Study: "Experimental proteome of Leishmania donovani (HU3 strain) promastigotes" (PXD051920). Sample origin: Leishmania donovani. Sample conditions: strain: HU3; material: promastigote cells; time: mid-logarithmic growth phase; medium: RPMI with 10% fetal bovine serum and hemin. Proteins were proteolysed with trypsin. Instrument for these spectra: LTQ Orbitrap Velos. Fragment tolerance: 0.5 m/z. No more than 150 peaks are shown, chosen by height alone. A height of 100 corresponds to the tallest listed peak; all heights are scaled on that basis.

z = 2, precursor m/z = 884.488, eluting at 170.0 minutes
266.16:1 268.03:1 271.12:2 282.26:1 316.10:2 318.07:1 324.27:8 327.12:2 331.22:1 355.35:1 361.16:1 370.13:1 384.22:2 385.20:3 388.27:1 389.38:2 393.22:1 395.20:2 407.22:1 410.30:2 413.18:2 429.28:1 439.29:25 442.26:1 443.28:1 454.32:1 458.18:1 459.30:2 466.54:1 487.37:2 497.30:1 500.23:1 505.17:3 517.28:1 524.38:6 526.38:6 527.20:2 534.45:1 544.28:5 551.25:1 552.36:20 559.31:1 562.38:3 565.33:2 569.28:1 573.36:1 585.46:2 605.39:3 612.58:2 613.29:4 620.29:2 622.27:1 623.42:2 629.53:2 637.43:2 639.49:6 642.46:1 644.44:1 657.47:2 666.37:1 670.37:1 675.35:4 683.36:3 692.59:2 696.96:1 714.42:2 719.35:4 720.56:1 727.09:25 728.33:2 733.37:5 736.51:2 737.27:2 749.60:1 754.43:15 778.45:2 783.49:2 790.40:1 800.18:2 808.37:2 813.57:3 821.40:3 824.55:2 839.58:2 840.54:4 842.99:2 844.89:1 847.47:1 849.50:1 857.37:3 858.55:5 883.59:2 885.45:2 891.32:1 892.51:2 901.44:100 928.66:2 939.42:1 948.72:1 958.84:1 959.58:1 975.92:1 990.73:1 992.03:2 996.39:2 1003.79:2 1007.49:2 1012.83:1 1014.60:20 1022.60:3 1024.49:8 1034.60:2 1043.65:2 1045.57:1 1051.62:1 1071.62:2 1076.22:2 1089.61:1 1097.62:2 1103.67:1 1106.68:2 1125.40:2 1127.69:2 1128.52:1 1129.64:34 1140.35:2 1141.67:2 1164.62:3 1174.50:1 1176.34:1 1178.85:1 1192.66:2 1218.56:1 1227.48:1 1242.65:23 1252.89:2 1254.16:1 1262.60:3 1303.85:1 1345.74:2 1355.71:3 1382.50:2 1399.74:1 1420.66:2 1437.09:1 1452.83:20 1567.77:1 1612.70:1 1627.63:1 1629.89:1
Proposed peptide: AMIPIIDIPELGTEGAK [99%]
Mods: none
Theoretical neutral mass: 1766.9488 Da
Specificity: one end was not made by the enzyme
Residues whose order the peaks leave open: A1-I3, P9-E10, T13-K17
Fragment assignments:
385.20: a4
395.20: b4-H2O
413.18: b4
505.17: y5
526.38: b5
527.20: b5 M+1
544.28: y6-H2O
562.38: y6
639.49: b6
675.35: y7
727.09: y14^2
736.51: b7-H2O
754.43: b7
839.58: a8
901.44: y9
1014.60: y10
1129.64: y11
1242.65: y12
1355.71: y13
1452.83: y14